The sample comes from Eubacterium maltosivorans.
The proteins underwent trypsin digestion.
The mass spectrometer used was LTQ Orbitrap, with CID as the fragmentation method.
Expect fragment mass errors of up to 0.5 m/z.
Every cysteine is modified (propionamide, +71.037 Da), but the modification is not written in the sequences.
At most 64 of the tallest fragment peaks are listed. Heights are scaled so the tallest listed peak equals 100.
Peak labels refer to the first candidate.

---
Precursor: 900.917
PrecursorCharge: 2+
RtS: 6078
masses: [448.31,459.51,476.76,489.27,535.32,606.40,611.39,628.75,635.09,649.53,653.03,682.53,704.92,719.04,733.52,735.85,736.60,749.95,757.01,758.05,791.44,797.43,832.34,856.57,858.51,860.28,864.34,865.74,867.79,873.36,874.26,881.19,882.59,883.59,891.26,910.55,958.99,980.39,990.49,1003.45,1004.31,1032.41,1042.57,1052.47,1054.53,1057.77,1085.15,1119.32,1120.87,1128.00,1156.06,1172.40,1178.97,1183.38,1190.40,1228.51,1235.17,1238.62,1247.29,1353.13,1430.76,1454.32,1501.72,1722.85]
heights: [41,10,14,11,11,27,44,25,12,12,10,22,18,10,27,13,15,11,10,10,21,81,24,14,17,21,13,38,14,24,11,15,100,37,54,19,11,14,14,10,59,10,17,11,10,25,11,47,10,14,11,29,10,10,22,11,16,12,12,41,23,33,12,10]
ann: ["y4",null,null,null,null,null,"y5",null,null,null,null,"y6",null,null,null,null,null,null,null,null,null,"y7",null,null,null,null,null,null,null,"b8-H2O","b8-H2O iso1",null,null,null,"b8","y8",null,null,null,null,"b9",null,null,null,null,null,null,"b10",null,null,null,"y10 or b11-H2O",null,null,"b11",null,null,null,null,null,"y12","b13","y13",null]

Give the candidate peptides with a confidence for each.
1) VAEAEEDFIDAYTTAR: 99%